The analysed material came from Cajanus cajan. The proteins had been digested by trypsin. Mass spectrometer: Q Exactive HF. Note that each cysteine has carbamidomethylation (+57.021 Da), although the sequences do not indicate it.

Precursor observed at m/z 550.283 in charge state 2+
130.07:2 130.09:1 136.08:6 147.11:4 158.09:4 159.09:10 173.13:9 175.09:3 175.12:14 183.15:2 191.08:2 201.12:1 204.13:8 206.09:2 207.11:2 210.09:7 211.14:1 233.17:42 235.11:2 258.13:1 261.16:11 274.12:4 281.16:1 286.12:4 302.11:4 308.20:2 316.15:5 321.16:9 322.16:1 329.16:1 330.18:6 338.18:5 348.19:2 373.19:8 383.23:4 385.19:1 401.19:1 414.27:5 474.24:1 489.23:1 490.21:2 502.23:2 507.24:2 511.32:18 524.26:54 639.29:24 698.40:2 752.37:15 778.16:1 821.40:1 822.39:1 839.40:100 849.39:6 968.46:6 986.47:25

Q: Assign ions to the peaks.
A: 175.12 -> y1 | 338.18 -> y2 | 524.26 -> y3 | 639.29 -> y4 | 752.37 -> y5 | 839.40 -> y6 | 986.47 -> y7 | 261.16 -> b2 | 348.19 -> b3 | 158.09 -> y1-NH3 | 321.16 -> y2-NH3 | 507.24 -> y3-NH3 | 821.40 -> y6-H2O | 822.39 -> y6-NH3 | 968.46 -> y7-H2O | 330.18 -> b3-H2O | 233.17 -> a2 | 173.13 -> SI-CO internal | 201.12 -> SI internal | 207.11 -> FS-CO internal | 235.11 -> FS internal | 274.12 -> DW-CO internal | 302.11 -> DW internal | 316.15 -> SID internal | 502.23 -> SIDW internal | 136.08 -> Y immonium | 159.09 -> W immonium

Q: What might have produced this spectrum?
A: LFSIDWYR
Chance of being right: 0.99

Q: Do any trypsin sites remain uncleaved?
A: Missed sites: 0.